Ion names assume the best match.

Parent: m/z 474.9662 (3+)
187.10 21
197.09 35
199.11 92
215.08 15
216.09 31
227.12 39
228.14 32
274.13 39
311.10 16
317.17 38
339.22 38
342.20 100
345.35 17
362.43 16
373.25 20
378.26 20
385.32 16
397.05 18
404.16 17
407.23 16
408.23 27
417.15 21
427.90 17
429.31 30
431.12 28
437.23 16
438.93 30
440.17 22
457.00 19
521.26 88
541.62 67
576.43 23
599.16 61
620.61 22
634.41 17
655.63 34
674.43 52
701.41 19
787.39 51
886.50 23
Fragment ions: y10++ 541.62 | y11++ 599.16 | y12++ 655.63 | b2 227.12 | b3 342.20 | b7++ 362.43 | a2 199.11
What it could be: {"ILDPGVKPFIPVK": "90%"}
PTMs: none
Precursor error: +8.5 ppm
Intensity explained: 31%
Bond coverage: 4 of 12
Residues whose order the peaks leave open: P4-K7, P8-K13

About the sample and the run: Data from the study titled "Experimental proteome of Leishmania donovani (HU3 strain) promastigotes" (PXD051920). Sample origin: Leishmania donovani. Conditions of this sample: strain: HU3; material: promastigote cells; time: mid-logarithmic growth phase; medium: RPMI with 10% fetal bovine serum and hemin. Enzyme: trypsin. Data acquired on LTQ Orbitrap Velos. Fragments were measured at unit resolution, so match them within 0.5 m/z.